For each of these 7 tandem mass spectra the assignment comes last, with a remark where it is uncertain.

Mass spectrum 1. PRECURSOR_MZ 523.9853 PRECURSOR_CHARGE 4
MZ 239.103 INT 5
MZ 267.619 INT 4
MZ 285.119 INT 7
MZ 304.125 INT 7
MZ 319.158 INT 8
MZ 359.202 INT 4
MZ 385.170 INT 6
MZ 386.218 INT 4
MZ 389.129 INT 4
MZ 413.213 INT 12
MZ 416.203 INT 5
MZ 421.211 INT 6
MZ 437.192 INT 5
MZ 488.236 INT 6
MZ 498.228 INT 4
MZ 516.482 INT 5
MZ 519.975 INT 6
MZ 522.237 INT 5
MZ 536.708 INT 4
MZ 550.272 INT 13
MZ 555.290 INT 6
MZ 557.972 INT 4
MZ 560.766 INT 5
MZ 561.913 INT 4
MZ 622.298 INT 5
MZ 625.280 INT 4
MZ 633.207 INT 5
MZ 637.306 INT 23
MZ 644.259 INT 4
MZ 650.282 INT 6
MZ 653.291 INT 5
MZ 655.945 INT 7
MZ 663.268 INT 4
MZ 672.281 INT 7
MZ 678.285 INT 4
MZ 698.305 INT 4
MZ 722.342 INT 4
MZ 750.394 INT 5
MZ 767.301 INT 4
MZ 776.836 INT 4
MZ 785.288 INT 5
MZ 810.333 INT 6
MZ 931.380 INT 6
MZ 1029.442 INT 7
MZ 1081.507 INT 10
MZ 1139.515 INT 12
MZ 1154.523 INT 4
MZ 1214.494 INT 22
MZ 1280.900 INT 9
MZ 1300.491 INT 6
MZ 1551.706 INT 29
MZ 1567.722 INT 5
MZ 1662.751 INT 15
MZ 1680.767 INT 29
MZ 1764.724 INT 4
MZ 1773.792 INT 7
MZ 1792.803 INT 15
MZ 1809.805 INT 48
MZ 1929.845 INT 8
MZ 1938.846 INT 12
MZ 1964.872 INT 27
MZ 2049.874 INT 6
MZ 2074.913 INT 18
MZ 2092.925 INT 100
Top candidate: [Delta:H(2)C(2)]-QEEEREQGSDEISHHEK
How sure: fairly confident
PTMs: an acetaldehyde adduct on the N-terminus | Source protein: Caldesmon (CALD1, Q05682) | Position in protein: 240-256
Identified fragments: 319.158 is y5^2, 385.170 is a3, 389.129 is int(GSDE), 413.213 is y3, 550.272 is y4, 625.280 is y11-NH3^2, 637.306 is y5, 663.268 is b11-H2O^2, 672.281 is b11^2, 698.305 is b5, 750.394 is y6, 810.333 is b6-NH3, 1081.507 is y9, 1214.494 is b10, 1551.706 is y13, 1662.751 is y14-H2O, 1680.767 is y14, 1792.803 is y15-NH3, 1809.805 is y15, 1938.846 is y16, 2092.925 is precursor

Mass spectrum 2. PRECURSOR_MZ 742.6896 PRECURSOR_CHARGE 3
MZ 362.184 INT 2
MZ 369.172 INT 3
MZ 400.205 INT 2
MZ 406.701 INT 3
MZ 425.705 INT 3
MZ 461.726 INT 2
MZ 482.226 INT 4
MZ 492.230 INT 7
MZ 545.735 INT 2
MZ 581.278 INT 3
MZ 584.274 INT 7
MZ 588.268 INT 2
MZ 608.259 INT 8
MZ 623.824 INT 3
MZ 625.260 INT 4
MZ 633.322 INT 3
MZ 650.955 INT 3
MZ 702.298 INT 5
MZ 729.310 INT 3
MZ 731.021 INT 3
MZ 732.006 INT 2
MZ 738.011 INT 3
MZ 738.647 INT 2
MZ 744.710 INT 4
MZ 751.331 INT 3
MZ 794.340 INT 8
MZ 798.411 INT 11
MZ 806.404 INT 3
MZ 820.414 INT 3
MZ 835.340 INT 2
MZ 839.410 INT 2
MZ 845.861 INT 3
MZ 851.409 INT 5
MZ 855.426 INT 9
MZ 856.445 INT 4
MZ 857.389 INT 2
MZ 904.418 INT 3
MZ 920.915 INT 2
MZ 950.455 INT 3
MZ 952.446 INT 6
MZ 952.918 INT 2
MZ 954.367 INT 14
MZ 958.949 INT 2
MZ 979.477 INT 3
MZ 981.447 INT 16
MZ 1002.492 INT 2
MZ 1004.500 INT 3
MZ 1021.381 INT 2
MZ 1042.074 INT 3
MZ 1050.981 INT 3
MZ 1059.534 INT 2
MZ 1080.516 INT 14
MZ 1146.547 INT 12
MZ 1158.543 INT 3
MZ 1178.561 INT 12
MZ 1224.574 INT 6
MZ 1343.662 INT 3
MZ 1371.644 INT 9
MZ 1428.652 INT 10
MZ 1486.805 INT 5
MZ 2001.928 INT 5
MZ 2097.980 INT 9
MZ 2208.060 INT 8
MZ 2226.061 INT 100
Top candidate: KPDVSHGEMVSGFGPIYN[Deamidated]YK
How sure: fairly confident
PTMs: deamidation on N18 | Source protein: C4b-binding protein alpha chain (C4BPA, P04003) | Position in protein: 241-260
Identified fragments: 425.705 is b8^2, 482.226 is b9-H2O^2, 584.274 is b11^2, 588.268 is y4, 798.411 is y6, 855.426 is y7, 958.949 is b18^2, 981.447 is b9, 1002.492 is y8, 1059.534 is y9, 1080.516 is b10, 1146.547 is y10, 1224.574 is b12, 1371.644 is b13, 1428.652 is b14, 2097.980 is y19, 2226.061 is precursor

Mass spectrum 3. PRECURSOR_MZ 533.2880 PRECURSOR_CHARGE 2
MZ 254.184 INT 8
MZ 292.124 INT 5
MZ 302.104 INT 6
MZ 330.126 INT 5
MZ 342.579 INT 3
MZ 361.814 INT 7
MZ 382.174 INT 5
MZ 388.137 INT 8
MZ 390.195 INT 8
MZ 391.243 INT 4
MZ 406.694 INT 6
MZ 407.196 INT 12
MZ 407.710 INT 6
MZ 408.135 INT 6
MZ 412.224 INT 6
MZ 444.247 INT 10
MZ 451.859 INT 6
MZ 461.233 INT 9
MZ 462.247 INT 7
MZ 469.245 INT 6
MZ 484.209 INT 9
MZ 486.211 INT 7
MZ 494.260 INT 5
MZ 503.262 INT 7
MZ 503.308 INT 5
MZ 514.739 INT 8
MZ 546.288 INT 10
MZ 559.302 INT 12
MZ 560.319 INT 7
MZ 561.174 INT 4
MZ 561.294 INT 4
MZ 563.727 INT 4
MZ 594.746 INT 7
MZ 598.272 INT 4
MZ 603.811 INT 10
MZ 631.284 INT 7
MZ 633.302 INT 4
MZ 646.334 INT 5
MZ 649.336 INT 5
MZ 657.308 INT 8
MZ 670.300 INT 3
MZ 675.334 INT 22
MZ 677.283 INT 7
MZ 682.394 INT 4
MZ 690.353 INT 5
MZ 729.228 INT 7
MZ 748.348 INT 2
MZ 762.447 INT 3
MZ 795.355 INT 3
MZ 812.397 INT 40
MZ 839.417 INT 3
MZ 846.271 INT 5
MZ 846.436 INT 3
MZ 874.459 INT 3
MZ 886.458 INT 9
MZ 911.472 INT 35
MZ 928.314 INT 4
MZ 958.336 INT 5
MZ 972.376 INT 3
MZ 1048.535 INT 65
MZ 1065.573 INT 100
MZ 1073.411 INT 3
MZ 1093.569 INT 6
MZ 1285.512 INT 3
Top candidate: no confident match

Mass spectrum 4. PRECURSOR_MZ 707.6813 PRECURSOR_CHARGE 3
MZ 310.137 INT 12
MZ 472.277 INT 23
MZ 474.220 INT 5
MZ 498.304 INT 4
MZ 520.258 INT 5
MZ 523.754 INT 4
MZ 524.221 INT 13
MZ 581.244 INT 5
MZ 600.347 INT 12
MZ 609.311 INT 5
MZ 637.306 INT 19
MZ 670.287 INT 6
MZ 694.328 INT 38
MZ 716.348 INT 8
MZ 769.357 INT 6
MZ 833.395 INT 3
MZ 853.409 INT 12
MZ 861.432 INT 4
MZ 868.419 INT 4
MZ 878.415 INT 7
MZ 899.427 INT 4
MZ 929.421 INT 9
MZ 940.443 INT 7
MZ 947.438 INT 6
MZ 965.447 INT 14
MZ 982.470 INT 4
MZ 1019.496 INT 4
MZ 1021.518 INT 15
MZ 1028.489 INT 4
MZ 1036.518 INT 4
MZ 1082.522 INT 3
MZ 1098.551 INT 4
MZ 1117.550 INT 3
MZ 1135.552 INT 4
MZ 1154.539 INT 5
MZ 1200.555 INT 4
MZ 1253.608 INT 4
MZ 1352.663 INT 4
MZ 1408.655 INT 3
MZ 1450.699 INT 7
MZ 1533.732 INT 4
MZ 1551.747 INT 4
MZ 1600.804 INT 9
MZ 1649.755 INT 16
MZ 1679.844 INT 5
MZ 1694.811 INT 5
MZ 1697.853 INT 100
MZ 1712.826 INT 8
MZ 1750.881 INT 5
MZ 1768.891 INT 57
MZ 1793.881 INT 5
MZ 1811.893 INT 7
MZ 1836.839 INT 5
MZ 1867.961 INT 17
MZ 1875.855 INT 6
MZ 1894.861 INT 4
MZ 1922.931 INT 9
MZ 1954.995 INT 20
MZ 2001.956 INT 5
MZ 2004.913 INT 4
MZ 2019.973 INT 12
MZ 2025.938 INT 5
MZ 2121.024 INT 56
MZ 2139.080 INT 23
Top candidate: T[Dehydrated]PEVTC[Carbamidomethyl]VVVDVSHEDPEVK
How sure: leaning
Lower-ranked matches: TPE[Dehydrated]VTC[Carbamidomethyl]VVVDVSHEDPEVK (doubtful)
Localization is not certain.
Identified fragments (top candidate): 310.137 is b3, 472.277 is y4, 520.258 is y9^2, 670.287 is b6, 694.328 is b13-H2O^2, 716.348 is y6, 769.357 is b7, 853.409 is y7, 868.419 is b8, 929.421 is b17-H2O^2, 940.443 is y8, 1019.496 is y18^2, 1082.522 is b10, 1154.539 is y10, 1253.608 is y11, 1352.663 is y12, 1649.755 is b15, 1694.811 is y15-H2O, 1712.826 is y15, 1793.881 is y16-H2O, 1811.893 is y16, 1875.855 is b17, 1922.931 is y17-H2O, 2019.973 is y18-H2O, 2121.024 is precursor

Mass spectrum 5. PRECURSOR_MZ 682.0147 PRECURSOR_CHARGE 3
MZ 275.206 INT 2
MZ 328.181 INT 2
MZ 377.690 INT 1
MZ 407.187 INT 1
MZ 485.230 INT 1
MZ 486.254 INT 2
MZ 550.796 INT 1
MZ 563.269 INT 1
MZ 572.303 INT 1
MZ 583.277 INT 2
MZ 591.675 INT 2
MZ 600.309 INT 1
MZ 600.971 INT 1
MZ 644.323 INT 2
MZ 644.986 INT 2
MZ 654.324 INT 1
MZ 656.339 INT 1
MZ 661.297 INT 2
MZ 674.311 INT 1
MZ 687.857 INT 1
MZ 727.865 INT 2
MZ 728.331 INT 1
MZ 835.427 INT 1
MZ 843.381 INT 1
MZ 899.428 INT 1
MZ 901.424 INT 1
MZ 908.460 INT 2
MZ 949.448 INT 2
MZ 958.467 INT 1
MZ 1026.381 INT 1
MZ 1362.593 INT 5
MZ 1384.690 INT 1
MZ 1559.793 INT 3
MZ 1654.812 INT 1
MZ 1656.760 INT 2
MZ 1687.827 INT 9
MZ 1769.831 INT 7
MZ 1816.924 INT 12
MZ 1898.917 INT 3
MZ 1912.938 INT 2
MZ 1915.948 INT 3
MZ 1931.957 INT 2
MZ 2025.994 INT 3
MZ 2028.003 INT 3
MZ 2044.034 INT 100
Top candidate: VQ[Deamidated]QKDVSDEDVARAINQK
How sure: doubtful
Identified fragments: 572.303 is y10^2, 583.277 is b5-NH3, 600.309 is b5, 835.427 is y15-H2O^2, 901.424 is b8, 908.460 is y16^2, 949.448 is b17^2, 1559.793 is y14, 1769.831 is b16, 2044.034 is precursor

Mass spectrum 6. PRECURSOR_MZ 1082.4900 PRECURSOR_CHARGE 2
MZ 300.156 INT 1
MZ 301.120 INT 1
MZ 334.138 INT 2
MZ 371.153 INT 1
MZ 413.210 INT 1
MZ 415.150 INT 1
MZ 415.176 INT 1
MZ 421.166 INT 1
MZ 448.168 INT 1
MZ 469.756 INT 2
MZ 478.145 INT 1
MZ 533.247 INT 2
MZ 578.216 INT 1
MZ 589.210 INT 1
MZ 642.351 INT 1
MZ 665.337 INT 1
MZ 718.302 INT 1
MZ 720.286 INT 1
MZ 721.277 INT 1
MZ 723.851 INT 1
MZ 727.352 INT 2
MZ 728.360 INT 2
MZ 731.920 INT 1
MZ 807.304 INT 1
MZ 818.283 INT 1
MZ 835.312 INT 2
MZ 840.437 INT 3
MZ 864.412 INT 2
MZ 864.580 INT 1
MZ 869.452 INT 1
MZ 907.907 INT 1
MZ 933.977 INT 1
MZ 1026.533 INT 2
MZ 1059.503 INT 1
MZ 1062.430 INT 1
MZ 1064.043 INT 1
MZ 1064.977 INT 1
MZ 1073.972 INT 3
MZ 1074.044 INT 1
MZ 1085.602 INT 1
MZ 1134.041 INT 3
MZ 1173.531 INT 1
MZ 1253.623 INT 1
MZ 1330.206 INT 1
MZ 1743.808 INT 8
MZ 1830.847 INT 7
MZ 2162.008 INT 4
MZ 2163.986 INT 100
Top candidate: GFESPSDN[Deamidated]SSAMLLQWHEK
How sure: fairly confident
PTMs: deamidation on N8 | Source protein: Actin-related protein 2/3 complex subunit 5 (ARPC5, O15511) | Position in protein: 113-131
Identified fragments: 334.138 is b3, 413.210 is y3, 421.166 is b4, 665.337 is y11^2, 720.286 is b7, 727.352 is y5, 818.283 is b8-NH3, 835.312 is b8, 840.437 is y6, 1073.972 is precursor-NH3^2, 1743.808 is y15, 1830.847 is y16

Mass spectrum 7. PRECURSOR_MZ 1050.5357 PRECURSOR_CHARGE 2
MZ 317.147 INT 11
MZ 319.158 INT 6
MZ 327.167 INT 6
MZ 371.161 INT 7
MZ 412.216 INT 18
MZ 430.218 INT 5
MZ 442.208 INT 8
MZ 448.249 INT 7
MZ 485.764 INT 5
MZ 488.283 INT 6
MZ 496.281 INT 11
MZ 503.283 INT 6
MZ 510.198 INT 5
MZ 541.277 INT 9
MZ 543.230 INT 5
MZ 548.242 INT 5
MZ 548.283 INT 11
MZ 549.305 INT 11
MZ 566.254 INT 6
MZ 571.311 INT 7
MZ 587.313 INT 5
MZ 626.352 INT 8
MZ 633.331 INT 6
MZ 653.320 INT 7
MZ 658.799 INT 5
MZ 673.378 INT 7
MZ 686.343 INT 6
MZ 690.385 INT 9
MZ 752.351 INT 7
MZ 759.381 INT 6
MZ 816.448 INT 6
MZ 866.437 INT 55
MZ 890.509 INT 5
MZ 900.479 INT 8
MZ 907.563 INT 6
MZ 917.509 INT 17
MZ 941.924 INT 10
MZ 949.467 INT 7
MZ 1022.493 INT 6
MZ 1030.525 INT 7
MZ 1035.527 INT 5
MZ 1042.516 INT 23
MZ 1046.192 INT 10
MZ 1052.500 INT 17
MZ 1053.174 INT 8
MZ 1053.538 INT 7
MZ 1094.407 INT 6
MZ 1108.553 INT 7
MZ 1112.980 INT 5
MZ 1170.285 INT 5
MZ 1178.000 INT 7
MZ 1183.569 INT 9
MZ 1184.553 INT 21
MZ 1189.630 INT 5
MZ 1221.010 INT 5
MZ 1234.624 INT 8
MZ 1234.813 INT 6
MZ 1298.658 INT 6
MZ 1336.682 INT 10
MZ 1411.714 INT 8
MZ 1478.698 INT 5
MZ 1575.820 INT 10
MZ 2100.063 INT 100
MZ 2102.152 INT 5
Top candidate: TLGSAFLNIMWPHEIAN[Deamidated]GK
How sure: leaning
Identified fragments: 319.158 is y3, 412.216 is b5-H2O, 488.283 is int(FLNI), 503.283 is y5, 548.283 is int(PHEIA), 690.385 is b7, 752.351 is y7-NH3, 866.437 is y8, 900.479 is b9-NH3, 917.509 is b9, 1030.525 is b10-H2O, 1052.500 is y9, 1183.569 is y10, 1234.624 is b11, 2100.063 is precursor

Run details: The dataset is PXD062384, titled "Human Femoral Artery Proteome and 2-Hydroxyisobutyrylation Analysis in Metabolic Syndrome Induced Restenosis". The sample derives from Homo sapiens. Proteins were subjected to digestion with trypsin. Measurements were performed with timsTOF Pro as the instrument. Fragment m/z values are singly charged equivalents where a charge could be assigned, and as recorded otherwise.